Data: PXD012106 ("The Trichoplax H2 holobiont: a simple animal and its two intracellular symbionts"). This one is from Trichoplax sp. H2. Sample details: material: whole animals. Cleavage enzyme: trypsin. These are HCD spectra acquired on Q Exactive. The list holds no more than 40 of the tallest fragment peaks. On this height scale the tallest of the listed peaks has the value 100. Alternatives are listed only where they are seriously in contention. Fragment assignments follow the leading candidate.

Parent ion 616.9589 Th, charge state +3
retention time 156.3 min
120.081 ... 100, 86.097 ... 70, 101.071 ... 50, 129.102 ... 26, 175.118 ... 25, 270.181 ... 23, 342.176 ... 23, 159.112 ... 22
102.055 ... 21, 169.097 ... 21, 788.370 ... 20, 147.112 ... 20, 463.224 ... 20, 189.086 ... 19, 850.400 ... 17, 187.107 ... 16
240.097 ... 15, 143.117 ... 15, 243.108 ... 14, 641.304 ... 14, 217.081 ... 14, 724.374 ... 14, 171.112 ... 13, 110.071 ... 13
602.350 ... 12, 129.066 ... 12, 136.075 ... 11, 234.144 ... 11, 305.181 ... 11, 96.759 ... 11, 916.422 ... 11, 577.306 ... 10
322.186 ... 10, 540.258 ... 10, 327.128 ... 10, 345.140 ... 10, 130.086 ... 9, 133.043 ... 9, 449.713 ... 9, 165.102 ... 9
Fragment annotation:
175.12,y1 +R
463.22,y4 +SSN
243.11,b2 +NQ
342.18,b3 +V
724.37,b7-H2O
86.10,immonium L/I
101.07,immonium Q
102.06,immonium E
Ranking:
1) NQVLSAESVDDDISSNR (prob. 0.90)
PTMs: none | Formula: C73H121N23O33 | Error: +2.8 ppm | Cleavages seen: 4 of 16 | Protein: HP domain-containing protein (TRIADDRAFT_29447, B3S5C6) | Protein positions: 226-242